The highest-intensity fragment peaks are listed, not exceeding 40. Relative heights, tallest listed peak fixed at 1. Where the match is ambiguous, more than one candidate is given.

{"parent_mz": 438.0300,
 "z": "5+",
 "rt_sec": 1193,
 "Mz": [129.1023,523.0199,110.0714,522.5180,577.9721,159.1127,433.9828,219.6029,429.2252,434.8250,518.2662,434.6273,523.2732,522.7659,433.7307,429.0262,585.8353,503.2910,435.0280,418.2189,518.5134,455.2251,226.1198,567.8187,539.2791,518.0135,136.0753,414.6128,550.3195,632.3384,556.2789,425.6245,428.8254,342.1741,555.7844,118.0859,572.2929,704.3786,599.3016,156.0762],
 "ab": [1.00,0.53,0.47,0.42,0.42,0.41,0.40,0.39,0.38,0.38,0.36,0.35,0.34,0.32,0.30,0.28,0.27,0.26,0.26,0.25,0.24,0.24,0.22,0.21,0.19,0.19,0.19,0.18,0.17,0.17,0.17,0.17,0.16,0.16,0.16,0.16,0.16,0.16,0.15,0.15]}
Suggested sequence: PDKNPENKEEAERKFKQV
How sure: 0.90
Chemical formula: C94H152N28O32
Theoretical neutral mass: 2185.1127 Da
Intensity explained: 25%
Bond coverage: 5 of 17
Order not fixed by the main ion series: P1-N4, P5-K8, A11-Q17
Peak assignments:
ion	m/z
y1	118.0859
b4-NH3²⁺	219.6029
precursor-NH3⁵⁺	434.6273
precursor-NH3⁵⁺+i	434.8250
precursor-NH3⁵⁺+2i	435.0280
b4	455.2251
y8²⁺	503.2910
y9²⁺	567.8187
y14³⁺	577.9721
y10²⁺	632.3384

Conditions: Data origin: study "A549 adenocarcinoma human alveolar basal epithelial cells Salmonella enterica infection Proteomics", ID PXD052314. Species listed for the study: Escherichia coli and Homo sapiens. The study asks whether proteasome-derived peptides act as antimicrobial defense peptides and how proteasome composition changes during bacterial infection. A549 lung epithelial cells were infected with Salmonella enterica for 1 or 4 hours in triplicate and analysed by whole-cell shotgun proteomics, peptidomics of proteasome-derived peptides (MAPP) and proteasome pull-down proteomics. Experimental condition: strain: A549; material: cells. The peptides were measured without protease digestion. The instrument was Orbitrap Exploris 480, and the fragmentation method was HCD.